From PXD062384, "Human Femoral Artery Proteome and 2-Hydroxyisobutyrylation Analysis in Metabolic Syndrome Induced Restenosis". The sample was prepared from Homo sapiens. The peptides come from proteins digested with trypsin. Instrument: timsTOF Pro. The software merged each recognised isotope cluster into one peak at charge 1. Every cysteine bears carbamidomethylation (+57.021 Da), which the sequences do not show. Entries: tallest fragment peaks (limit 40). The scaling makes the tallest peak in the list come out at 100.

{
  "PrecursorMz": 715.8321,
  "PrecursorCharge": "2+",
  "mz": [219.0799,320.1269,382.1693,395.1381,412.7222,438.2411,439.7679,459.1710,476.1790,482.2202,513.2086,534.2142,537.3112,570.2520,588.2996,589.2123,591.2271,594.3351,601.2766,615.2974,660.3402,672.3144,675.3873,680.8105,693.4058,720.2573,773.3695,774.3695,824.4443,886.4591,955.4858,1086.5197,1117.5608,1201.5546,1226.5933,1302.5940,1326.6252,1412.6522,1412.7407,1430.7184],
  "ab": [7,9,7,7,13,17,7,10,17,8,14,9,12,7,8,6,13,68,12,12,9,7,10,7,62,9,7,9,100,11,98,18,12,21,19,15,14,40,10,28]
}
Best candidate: AGTN(deam)MMMVGVHGPK
ID confidence: 0.99
Alternatives: none in contention
PTMs: deamidation on N4
Chemical formula: C59H99N17O18S3
Precursor error: -1.4 ppm
Matched intensity: 61%
Measured neutral mass: 1429.650 Da
Order not shown by the fragments: A1-G2, H11-K14
Peak assignments:
- 438.2411: y4
- 537.3112: y5
- 594.3351: y6
- 693.4058: y7
- 824.4443: y8
- 412.7222: y8(2+)
- 955.4858: y9
- 1086.5197: y10
- 1201.5546: y11
- 601.2766: y11(2+)
- 1302.5940: y12
- 476.1790: b5
- 589.2123: b6-H2O
- 720.2573: b7-H2O